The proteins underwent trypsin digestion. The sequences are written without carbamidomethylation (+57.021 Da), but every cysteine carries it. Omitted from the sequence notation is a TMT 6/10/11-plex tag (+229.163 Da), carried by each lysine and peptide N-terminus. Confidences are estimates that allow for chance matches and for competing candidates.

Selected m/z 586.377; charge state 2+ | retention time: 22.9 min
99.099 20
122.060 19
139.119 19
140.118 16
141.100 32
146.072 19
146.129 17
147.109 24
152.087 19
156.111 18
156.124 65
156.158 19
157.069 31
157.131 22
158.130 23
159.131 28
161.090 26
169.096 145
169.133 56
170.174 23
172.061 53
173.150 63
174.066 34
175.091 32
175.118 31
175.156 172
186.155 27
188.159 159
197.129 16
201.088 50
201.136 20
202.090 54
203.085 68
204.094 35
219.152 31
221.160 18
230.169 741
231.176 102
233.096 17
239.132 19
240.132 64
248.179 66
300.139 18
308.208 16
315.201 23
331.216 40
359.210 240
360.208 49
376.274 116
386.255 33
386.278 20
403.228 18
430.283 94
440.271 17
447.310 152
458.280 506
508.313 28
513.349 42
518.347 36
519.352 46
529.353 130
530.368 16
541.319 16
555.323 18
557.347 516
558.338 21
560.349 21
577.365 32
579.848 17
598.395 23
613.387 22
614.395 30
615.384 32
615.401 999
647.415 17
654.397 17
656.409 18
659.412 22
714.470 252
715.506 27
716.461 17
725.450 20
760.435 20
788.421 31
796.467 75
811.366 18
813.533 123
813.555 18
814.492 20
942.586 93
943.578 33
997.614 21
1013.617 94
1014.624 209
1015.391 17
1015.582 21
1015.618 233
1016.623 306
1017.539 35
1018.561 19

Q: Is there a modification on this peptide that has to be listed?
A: No, none.

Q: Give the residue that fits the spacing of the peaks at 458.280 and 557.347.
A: Gap: 99.067 | Match: valine (V) | Residue mass: 99.068

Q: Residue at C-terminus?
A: Lysine, i.e. K.

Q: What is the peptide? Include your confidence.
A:
  EVVPAAK | 0.99

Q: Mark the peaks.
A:
mz,ion
376.27,y(1)
447.31,y(2)
518.35,y(3)
615.40,y(4)
308.21,y(4)^2
714.47,y(5)
813.53,y(6)
359.21,b(1)
458.28,b(2)
557.35,b(3)
654.40,b(4)
796.47,b(6)
440.27,b(2)-H2O
331.22,a(1)
430.28,a(2)
529.35,a(3)
577.37,parent-H2O^2
169.10,internal PA
169.13,internal VP-CO
197.13,internal VP
240.13,internal PAA
230.17,tag ion

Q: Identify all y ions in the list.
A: y1, y2, y3, y4, y5 and y6.

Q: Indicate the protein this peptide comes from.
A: Importin N-terminal domain-containing protein (HaLaN_22822, A0A699ZRI3, Haematococcus lacustris), residues 425 to 431 (shared; other genes: 2).

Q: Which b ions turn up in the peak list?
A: b1, b2, b3, b4 and b6.

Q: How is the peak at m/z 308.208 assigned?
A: The signal at m/z 308.208 is annotated y(4)^2: the last 4 residues (PAAK), charge 2+.